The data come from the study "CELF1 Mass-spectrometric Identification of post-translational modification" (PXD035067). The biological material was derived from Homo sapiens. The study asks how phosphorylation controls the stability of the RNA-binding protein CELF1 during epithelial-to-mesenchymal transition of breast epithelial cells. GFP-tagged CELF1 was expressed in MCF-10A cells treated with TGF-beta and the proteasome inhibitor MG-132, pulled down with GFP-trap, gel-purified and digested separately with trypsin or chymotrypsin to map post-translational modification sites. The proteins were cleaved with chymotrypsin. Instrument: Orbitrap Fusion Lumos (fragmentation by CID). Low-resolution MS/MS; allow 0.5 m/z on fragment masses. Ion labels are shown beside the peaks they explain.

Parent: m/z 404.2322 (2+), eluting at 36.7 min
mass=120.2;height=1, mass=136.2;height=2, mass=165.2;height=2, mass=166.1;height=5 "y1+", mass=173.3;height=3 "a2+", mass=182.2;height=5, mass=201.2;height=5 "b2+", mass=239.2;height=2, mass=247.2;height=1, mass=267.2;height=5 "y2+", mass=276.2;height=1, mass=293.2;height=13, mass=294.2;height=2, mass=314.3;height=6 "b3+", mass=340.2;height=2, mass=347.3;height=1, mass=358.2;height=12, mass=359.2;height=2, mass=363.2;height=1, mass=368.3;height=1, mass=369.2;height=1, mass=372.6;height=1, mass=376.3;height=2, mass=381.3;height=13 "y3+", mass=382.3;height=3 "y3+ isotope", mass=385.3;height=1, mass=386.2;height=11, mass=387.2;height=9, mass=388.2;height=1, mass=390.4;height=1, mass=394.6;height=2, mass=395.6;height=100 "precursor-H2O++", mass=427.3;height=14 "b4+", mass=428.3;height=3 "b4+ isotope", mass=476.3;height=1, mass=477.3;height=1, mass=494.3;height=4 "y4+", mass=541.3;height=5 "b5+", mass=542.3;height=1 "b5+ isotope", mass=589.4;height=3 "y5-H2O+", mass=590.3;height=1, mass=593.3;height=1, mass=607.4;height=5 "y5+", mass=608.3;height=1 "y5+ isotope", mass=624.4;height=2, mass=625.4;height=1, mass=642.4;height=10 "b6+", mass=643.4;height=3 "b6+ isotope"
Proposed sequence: SLIINTF [99%]
Calculated monoisotopic mass: 806.4538 Da
Share of listed intensity explained: 69%
Bonds covered: 5 of 6